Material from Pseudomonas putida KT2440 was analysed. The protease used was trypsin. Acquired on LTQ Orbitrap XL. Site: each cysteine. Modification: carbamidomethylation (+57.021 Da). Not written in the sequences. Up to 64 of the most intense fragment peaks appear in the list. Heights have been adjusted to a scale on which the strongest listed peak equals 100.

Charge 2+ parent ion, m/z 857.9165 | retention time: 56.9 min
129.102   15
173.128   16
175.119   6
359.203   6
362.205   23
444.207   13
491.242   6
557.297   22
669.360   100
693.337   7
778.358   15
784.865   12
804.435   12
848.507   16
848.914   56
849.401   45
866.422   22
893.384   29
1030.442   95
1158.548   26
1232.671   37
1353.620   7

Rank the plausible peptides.
SLENLKHDASEESQK (prob. 0.99)

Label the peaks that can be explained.
- y1-H2O, 129.102
- a2, 173.128
- y3, 362.205
- b4, 444.207
- y4, 491.242
- b5, 557.297
- y12++, 693.337
- y7, 778.358
- b14++, 784.865
- b7-H2O, 804.435
- parent-H2O++, 848.914
- parent-NH3++, 849.401
- y8, 893.384
- y9, 1030.442
- y10, 1158.548
- b12, 1353.620

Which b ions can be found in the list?
b4, b5, b12 and b14.

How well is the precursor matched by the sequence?
m/z (calc) = 857.9158; error = +0.9 ppm.

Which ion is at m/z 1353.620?
m/z 1353.620 represents b12, namely the first 12 residues (SLENLKHDASEE), charge 1+.